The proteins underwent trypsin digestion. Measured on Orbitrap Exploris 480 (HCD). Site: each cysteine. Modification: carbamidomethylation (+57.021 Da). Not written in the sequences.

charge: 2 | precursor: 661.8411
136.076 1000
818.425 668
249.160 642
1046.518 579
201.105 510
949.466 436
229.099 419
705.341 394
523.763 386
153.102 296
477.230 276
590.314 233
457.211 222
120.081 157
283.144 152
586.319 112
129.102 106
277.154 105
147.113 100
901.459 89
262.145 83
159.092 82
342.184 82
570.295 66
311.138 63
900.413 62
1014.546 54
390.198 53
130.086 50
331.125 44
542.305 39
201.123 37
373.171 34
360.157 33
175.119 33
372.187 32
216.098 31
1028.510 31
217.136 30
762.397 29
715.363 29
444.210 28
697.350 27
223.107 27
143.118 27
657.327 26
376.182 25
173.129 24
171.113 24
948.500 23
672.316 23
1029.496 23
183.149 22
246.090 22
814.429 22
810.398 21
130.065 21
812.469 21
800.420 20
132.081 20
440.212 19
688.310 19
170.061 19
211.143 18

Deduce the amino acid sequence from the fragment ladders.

Precursor m/z 661.8411, charge 2+, neutral mass 1321.668 Da.

y series, read from the C-terminus, starting from water plus a proton (19.018):
y1 147.113: +128.095 = K
y3 390.198: +243.085 = tentatively D + Q, or E + N, or G + W, order unknown
y4 477.230: +87.032 = S
y5 590.314: +113.084 = L/I
y6 705.341: +115.027 = D
y7 818.425: +113.084 = L/I
y8 949.466: +131.041 = M
y9 1046.518: +97.052 = P
Beyond the last y ion, up to the whole peptide (MH+): 276.16 = tentatively L/I + Y, order unknown

Putting the steps together: [276.16 Da]PMLDLS[243.085 Da]K. This is not a full sequence. Each L may be isoleucine.

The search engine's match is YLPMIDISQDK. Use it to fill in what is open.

- YL: calculated 276.147, observed 276.16
- QD: calculated 243.086, observed 243.085
The whole peptide comes to 1321.659 Da, against 1321.668 measured.

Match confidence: 90%
Peaks accounted for:
| m/z | ion |
|---|---|
| 129.102 | y1-18 |
| 130.086 | y1-17 |
| 136.076 | Imm-Y |
| 147.113 | y1 |
| 173.129 | internal IS-28 |
| 183.149 | internal LP-28 |
| 201.105 | internal PM-28 |
| 201.123 | internal IS |
| 211.143 | internal LP |
| 216.098 | internal SQ |
| 229.099 | internal PM |
| 249.160 | a2 |
| 277.154 | b2 |
| 331.125 | internal SQD |
| 342.184 | internal LPM |
| 360.157 | internal MID |
| 372.187 | y3-18 |
| 373.171 | y3-17 |
| 390.198 | y3 |
| 444.210 | internal DISQ |
| 457.211 | internal PMID |
| 477.230 | y4 |
| 523.763 | y9^2 |
| 570.295 | internal PMIDI |
| 590.314 | y5 |
| 657.327 | internal PMIDIS |
| 688.310 | y6-17 |
| 705.341 | y6 |
| 800.420 | y7-18 |
| 818.425 | y7 |
| 949.466 | y8 |
| 1028.510 | y9-18 |
| 1029.496 | y9-17 |
| 1046.518 | y9 |